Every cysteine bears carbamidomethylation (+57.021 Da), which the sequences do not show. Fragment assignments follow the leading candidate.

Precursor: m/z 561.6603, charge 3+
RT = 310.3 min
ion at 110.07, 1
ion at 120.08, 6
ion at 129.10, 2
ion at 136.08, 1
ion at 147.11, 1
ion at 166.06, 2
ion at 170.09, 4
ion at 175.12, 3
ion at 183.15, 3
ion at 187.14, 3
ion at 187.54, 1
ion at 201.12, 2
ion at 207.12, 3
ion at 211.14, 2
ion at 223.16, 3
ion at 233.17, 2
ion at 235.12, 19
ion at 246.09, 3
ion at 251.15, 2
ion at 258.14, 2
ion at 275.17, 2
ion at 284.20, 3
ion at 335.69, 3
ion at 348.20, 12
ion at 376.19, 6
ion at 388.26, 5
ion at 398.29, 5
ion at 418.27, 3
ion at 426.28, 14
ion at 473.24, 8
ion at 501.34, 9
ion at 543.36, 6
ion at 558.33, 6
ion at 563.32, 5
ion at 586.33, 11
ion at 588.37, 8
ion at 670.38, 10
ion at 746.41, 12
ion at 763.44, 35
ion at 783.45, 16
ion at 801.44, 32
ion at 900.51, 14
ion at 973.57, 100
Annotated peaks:
175.12 → y1
543.36 → y5
801.44 → y7
900.51 → y8
426.28 → b4
335.69 → b6^2+
783.45 → b7
746.41 → b14-NH3^2+
398.29 → a4
Best hit: RGVLPM(+15.99)IVEELIAAR
Confidence: 90%
Modified residues: oxidation on M6; Chemical formula: C74H131N21O21S; Calculated monoisotopic mass: 1681.9549 Da; Error: +2.5 ppm; Intensity explained: 27%; Cleavages seen: 6 of 14; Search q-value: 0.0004; Order not fixed by the main ion series: R1-L4, P5-M6, L11-A14

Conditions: The study's record names Homo sapiens and Toxoplasma gondii RH. Digest: trypsin. Mass spectrometer: Q Exactive HF.